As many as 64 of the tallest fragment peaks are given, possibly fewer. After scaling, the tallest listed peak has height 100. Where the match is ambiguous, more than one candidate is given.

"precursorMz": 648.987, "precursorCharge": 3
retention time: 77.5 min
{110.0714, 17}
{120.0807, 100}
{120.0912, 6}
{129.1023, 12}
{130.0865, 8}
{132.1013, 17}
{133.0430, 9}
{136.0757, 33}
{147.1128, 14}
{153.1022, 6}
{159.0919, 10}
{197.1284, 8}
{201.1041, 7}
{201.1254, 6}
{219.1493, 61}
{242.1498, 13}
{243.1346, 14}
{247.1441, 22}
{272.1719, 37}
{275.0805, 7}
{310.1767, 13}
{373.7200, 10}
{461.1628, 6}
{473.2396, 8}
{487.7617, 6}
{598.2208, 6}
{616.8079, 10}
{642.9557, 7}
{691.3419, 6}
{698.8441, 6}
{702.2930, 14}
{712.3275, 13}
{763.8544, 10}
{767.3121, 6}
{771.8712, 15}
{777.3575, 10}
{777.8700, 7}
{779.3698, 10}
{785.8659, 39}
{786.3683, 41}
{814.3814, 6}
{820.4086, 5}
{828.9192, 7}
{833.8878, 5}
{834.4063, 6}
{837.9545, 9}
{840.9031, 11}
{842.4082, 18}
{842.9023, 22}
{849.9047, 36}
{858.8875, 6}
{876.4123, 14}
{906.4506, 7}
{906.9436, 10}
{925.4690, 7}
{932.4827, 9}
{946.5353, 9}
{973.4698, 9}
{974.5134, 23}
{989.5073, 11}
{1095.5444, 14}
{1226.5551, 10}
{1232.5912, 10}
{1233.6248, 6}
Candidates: {"FVATMYHYLQFAYYK": "99%"}
PTMs: none | Theoretical neutral mass: 1943.9280 Da | Backbone bonds with an ion: 10 of 14 | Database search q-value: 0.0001 | Precursor neutral mass: 1943.939 Da | Order not shown by the fragments: F1-V2, M5-Y6, L9-Q10, F11-A12
Fragment matches: [(110.0714, "imm H"), (120.0807, "imm F"), (129.1023, "y1-H2O"), (130.0865, "y1-NH3"), (136.0757, "imm Y"), (147.1128, "y1"), (219.1493, "a2"), (242.1498, "int(LQ)"), (247.1441, "b2"), (310.1767, "y2"), (473.2396, "y3"), (616.8079, "y9++"), (691.3419, "y5"), (763.8544, "y11++"), (814.3814, "y12++"), (840.9031, "y13-H2O++"), (849.9047, "y13++"), (932.4827, "y7"), (1095.5444, "y8"), (1232.5912, "y9")]

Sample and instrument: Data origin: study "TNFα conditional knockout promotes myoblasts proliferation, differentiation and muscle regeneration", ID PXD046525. Organism: Mus musculus. The sample: material: primary myoblasts; genotype: floxed control (Tnf flox); time: 2 days differentiation; extract: nuclear protein fraction. Protease used: trypsin. Setup: Orbitrap Exploris 480, HCD.